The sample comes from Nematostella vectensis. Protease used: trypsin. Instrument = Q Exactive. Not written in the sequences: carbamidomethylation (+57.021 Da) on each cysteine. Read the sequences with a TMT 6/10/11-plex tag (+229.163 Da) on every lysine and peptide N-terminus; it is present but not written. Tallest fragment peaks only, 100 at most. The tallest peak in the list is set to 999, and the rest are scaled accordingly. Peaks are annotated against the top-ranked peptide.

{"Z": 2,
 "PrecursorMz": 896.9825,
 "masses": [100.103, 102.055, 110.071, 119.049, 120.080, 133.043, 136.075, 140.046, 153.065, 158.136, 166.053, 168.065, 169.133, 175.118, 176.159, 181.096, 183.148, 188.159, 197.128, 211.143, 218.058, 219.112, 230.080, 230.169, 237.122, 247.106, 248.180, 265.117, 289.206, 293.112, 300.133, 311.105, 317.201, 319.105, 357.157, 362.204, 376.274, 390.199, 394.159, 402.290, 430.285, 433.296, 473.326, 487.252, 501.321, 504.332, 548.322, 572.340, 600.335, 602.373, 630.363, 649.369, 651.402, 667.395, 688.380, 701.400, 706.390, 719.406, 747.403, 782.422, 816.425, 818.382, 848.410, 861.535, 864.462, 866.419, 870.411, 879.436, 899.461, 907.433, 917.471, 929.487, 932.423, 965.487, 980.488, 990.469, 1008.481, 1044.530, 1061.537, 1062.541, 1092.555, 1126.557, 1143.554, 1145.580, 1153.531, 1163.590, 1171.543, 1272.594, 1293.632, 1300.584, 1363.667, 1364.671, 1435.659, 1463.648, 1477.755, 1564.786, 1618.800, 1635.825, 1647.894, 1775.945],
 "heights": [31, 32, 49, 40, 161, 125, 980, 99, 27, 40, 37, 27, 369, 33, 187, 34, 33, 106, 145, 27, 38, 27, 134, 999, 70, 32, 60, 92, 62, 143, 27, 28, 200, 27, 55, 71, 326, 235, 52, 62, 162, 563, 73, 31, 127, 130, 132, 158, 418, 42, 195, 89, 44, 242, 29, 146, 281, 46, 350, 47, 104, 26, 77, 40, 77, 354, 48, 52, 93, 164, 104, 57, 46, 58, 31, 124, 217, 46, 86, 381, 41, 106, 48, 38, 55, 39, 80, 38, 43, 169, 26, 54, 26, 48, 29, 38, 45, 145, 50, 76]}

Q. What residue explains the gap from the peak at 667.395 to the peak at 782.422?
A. Gap: 115.027 | Match: aspartate (D) | Residue mass: 115.027

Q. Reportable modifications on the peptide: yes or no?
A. No, nothing to report.

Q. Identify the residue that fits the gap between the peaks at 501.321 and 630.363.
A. Gap of 129.042 observed, consistent with residue mass 129.043 for glutamate (E).

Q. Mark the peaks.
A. 376.274 (y1), 504.332 (y2), 667.395 (y3), 782.422 (y4), 929.487 (y5), 1092.555 (y6), 1163.590 (y7), 1363.667 (y9), 317.201 (b1), 430.285 (b2), 501.321 (b3), 630.363 (b4), 701.400 (b5), 864.462 (b6), 1126.557 (b8), 1145.580 (y7-H2O), 289.206 (a1), 402.290 (a2), 473.326 (a3), 602.373 (a4), 102.055 (imm E), 120.080 (imm F), 136.075 (imm Y), 230.169 (tag ion)

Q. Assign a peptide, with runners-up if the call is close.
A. SLAEAYFDYQK (confidence 0.99)

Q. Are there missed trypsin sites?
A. No site was missed.